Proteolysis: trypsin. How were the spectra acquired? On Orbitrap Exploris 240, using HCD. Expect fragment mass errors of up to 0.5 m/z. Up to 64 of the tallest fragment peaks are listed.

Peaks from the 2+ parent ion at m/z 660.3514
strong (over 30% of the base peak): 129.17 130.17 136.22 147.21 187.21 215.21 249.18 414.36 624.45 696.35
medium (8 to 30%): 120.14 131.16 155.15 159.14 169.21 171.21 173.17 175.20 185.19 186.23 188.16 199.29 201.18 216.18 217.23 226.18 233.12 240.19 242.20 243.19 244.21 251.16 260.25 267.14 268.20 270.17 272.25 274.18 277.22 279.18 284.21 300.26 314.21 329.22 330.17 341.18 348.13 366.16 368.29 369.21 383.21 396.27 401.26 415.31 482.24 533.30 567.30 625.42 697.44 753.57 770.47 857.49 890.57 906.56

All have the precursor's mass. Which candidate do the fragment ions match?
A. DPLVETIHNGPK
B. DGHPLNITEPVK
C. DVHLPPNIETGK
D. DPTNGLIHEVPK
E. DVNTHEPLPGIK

Answer: E, DVNTHEPLPGIK. Matching the b and y ions to the spectrum gives 3 for A, 2 for B, 3 for C, 3 for D and 11 for E.

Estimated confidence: 99%
Peak assignments: {"y1-H2O": 129.17, "y1": 147.21, "a2": 187.21, "b2": 215.21, "y2": 260.25, "y3-NH3": 300.26, "b3": 329.22, "y4": 414.36, "y4 13C": 415.31, "b5": 567.30, "y6": 624.45, "y6 13C": 625.42, "b6": 696.35, "b6 13C": 697.44, "y7": 753.57, "y8": 890.57, "b8": 906.56}